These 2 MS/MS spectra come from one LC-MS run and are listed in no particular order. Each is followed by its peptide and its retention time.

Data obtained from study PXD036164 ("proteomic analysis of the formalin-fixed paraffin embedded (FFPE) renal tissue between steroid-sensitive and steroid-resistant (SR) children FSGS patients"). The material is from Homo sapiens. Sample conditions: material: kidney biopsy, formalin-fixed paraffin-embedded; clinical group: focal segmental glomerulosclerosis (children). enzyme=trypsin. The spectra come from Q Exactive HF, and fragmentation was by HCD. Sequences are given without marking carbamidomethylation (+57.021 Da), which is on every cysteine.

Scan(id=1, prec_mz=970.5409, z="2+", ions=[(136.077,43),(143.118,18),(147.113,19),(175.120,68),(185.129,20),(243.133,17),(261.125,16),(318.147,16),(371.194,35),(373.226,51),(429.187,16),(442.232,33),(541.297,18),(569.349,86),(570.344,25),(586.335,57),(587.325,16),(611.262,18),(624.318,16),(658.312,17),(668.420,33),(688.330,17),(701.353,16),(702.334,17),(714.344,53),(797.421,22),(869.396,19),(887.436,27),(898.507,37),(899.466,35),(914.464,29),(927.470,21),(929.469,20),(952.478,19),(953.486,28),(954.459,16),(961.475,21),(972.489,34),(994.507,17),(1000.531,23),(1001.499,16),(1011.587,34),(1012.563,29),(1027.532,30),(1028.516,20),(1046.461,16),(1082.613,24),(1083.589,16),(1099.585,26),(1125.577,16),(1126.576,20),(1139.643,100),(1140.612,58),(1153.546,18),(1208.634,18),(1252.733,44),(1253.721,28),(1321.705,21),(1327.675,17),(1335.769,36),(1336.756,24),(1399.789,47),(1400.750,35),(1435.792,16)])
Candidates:
1. LQ[Deamidated]QAVM[Oxidation]LGALTEVPVPTR: 0.98
Ion assignments:
175.120	y1
243.133	b2
318.147	internal-AVM[Oxidation]
371.194	b3
373.226	y3
442.232	b4
541.297	b5
569.349	y5
668.420	y6
688.330	b6
898.507	y8
929.469	b9
1011.587	y9
1082.613	y10
1125.577	b11-H2O
1126.576	b11-NH3
1139.643	y11
1252.733	y12
1335.769	y13-CH4SO
1399.789	y13
tR = 50.8 min

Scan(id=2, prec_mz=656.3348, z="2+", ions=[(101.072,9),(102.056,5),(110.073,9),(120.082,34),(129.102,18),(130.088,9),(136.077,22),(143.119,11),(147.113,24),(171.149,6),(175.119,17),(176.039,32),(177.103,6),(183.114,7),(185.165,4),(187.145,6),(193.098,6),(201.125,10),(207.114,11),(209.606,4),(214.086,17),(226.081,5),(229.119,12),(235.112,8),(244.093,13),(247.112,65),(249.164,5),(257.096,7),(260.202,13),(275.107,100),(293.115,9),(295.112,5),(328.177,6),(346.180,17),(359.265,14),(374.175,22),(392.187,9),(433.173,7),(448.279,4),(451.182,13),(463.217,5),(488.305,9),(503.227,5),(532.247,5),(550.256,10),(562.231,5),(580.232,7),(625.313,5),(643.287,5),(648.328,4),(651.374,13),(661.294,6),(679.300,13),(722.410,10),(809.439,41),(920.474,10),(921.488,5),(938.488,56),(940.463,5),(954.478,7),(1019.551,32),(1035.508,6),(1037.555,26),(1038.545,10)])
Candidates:
1. [Formyl]-M[Oxidation]VVESAYEVIK: 0.90
Ion assignments:
102.056	imm E
129.102	y1-H2O
130.088	y1-NH3
136.077	imm Y
147.113	y1
176.039	b1
201.125	internal-VE-CO
229.119	internal-VE
247.112	a2
257.096	b2-H2O
275.107	b2
293.115	internal-YE
346.180	a3
359.265	y3
374.175	b3
451.182	internal-ESAY
488.305	y4
651.374	y5
661.294	b6
722.410	y6
809.439	y7
920.474	y8-H2O
938.488	y8
1019.551	y9-H2O
1037.555	y9
tR = 42.5 min